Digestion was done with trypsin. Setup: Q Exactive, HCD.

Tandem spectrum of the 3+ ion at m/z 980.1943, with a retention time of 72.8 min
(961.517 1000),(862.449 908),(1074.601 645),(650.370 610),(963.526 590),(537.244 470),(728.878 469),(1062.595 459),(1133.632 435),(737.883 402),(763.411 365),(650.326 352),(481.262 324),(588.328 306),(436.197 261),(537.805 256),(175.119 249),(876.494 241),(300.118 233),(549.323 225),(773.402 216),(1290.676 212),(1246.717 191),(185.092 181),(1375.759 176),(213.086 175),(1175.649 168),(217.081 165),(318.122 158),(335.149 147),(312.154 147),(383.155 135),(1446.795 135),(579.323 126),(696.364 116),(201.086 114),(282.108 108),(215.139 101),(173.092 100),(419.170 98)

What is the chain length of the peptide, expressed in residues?
25 residues.

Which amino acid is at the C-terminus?
Arginine, R.

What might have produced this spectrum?
[+229.1629]-VGYTPDVLTDTTAELAVSLLLTTC[+57.0215]R [firm, 99%]

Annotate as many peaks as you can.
{"173.092": "internal TA", "175.119": "y1", "185.092": "internal PD-CO", "201.086": "internal AE", "213.086": "internal PD", "215.139": "internal LT", "217.081": "internal TD", "312.154": "internal PDV", "318.122": "y2-NH3", "335.149": "y2", "419.170": "y3-NH3", "436.197": "y3", "537.244": "y4", "549.323": "b3", "650.326": "y5", "650.370": "b4", "763.411": "y6", "862.449": "b6", "876.494": "y7", "961.517": "b7", "963.526": "y8", "1062.595": "y9", "1074.601": "b8", "1133.632": "y10", "1175.649": "b9", "1246.717": "y11", "1290.676": "b10", "1375.759": "y12", "1446.795": "y13"}

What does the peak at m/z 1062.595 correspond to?
The m/z 1062.595 peak is y9, meaning the last 9 residues (VSLLLTTCR), charge 1+.

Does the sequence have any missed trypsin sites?
None.